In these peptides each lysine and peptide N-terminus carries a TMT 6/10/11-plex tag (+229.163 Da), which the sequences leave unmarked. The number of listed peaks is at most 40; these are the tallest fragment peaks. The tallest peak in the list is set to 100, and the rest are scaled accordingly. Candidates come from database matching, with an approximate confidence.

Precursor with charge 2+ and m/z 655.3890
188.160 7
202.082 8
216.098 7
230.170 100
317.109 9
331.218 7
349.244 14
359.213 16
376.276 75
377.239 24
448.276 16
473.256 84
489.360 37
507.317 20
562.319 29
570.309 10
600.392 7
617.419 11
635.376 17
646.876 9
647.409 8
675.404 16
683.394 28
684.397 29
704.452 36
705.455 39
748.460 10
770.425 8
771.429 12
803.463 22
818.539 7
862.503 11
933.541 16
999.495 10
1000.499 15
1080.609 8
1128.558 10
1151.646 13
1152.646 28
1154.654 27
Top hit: FANLQMK
Assignment confidence: almost certain
Modifications: only the fixed ones; Precursor neutral mass: 1308.763 Da
Peak labels: 376.276 = y1 +K | 507.317 = y2 +M | 635.376 = y3 +Q | 748.460 = y4 +L | 862.503 = y5 +N | 933.541 = y6 +A | 377.239 = b1 +F | 448.276 = b2 +A | 562.319 = b3 +N | 675.404 = b4 +L | 803.463 = b5 +Q | 349.244 = a1 | 647.409 = a4 | 646.876 = precursor-NH3++ | 230.170 = tag ion

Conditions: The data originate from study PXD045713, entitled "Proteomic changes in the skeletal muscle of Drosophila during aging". Material from Drosophila melanogaster was analysed. Experimental condition: run type: fraction series; strain: w1118; material: thorax (skeletal muscle), male; mixed conditions: age 1 week and 8 weeks; fraction: 14. Digested with trypsin. The measurements used Orbitrap Fusion as the mass spectrometer and HCD for fragmentation.